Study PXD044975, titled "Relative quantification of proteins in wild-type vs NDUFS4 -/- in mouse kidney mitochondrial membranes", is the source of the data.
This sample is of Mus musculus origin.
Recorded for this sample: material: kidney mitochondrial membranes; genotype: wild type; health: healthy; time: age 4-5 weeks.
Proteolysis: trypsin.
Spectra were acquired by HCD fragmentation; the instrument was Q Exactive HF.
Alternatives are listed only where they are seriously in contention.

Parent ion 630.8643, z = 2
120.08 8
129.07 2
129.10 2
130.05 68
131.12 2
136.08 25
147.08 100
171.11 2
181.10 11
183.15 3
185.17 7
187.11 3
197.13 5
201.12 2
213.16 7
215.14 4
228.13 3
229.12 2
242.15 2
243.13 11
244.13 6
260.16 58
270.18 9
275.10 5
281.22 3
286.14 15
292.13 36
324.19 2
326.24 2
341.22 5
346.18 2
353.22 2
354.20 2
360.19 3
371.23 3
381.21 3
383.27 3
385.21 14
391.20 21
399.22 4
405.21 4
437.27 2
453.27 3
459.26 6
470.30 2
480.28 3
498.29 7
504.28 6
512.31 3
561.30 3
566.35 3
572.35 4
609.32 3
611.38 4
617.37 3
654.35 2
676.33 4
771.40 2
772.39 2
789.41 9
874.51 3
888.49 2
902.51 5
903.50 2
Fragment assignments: 147.08 is y1 +Q; 260.16 is y2 +L; 292.13 is b2 +YQ; 391.20 is b3 +V; 504.28 is b4 +L; 617.37 is b5 +L; 789.41 is b7 +DG; 902.51 is b8 +L; 129.07 is y1-18; 130.05 is y1-17; 242.15 is y2-18; 243.13 is y2-17; 341.22 is y3-18; 512.31 is y5-17; 275.10 is b2-17; 771.40 is b7-18; 772.39 is b7-17; 874.51 is a8; 171.11 is int. GL; 185.17 is int. VL-28; 201.12 is int. LD-28; 213.16 is int. VL; 228.13 is int. QV; 229.12 is int. LD; 270.18 is int. GLV; 286.14 is int. LDG; 326.24 is int. VLL; 383.27 is int. GLVL; 385.21 is int. DGLV; 399.22 is int. LLDG; 136.08 is Imm-Y
Candidate: YQVLLDGLVLQ (confident)
Modified residues: none; Molecular formula: C59H97N13O17; Calculated monoisotopic mass: 1259.7125 Da; Error: +1.2 ppm; Bond coverage: 8 of 10; Protein: V-type proton ATPase subunit E 1 (Atp6v1e1, P50518); Location: 112-122; Taxon: Mus musculus; Measured neutral mass: 1259.714 Da; Termini: one end was not made by the enzyme; Residues the ladder does not order: Y1-Q2, D6-G7